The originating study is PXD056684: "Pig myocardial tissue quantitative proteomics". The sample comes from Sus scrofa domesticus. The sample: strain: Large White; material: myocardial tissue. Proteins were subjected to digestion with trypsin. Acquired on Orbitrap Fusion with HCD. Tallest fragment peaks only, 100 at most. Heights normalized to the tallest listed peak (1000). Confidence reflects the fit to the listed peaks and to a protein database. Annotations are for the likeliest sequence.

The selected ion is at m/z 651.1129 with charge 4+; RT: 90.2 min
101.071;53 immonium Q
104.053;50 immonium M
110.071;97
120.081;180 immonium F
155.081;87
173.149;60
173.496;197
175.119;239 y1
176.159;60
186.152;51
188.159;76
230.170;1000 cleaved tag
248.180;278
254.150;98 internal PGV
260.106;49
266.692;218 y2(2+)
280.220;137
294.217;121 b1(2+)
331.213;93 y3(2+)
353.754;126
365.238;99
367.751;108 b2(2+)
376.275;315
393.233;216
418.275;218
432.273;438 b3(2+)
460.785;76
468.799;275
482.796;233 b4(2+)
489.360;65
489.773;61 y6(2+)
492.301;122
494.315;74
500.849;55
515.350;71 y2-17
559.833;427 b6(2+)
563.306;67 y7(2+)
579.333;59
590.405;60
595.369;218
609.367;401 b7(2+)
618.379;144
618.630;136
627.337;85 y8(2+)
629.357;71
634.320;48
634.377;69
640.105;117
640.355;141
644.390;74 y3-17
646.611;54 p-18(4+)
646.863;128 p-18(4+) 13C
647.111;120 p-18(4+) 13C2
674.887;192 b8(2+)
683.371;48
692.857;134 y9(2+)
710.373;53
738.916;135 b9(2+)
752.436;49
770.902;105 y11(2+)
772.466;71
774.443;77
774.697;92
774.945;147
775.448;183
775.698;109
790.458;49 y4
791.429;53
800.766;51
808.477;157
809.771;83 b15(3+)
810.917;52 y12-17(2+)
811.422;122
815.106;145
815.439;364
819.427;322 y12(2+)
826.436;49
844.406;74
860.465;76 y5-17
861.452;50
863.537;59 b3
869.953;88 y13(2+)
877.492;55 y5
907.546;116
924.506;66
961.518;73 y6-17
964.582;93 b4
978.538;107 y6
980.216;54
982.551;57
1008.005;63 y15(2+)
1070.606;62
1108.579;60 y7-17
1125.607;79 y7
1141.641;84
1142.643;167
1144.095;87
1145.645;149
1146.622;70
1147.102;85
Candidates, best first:
#1 (tmt)-K(tmt)FETPGVMQFTSEEK(tmt)R, 0.99
Chemical formula: C108[13C]12H192N25[15N]3O33S
Share of listed intensity explained: 48%
Cleavages seen: 15 of 15
Measured neutral mass: 2600.422 Da
Another precursor seems to contribute: (tmt)-YVSMTIK(tmt) (2+), giving y1 376.275, y2 489.360, b2 492.301, b3 579.333, y3 590.405, b4 710.373, y5 808.477, b5 811.422, y6 907.546, b6 924.506